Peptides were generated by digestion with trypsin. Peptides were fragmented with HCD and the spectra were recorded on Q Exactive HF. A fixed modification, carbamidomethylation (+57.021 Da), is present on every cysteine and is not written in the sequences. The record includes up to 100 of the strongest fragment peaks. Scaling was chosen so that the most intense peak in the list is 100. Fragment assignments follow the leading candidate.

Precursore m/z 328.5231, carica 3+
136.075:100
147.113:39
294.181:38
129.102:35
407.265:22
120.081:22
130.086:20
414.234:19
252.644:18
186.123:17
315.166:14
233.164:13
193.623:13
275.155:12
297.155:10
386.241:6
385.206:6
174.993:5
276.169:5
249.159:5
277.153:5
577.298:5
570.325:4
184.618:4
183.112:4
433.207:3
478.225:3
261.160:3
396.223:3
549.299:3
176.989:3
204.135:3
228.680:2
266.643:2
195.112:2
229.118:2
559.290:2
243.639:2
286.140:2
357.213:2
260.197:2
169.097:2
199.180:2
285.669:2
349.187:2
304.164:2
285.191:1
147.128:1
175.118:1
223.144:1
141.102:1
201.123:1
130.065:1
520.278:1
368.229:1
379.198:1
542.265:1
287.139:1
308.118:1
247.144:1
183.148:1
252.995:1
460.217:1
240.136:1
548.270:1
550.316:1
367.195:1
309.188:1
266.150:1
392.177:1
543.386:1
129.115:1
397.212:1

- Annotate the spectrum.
  * 147.113 = y1
* 294.181 = y2
* 407.265 = y3
* 204.135 = y3++
* 570.325 = y4
* 285.669 = y4++
* 186.123 = b2
* 315.166 = b3
* 414.234 = b4
* 577.298 = b5
* 129.102 = y1-H2O
* 130.086 = y1-NH3
* 276.169 = y2-H2O
* 277.153 = y2-NH3
* 169.097 = b2-NH3
* 297.155 = b3-H2O
* 396.223 = b4-H2O
* 397.212 = b4-NH3
* 559.290 = b5-H2O
* 386.241 = a4
* 549.299 = a5
* 201.123 = int EV-CO
* 229.118 = int EV
* 233.164 = int LF-CO
* 261.160 = int LF
* 357.213 = int KEV
* 520.278 = int KEVY
* 120.081 = imm. F
* 136.075 = imm. Y

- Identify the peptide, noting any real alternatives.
  GKEVYLFK
Estimated confidence: secure
Alternative assignments: none found

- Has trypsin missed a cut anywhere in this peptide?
  1, after K2.

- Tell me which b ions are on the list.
  b2, b3, b4 and b5.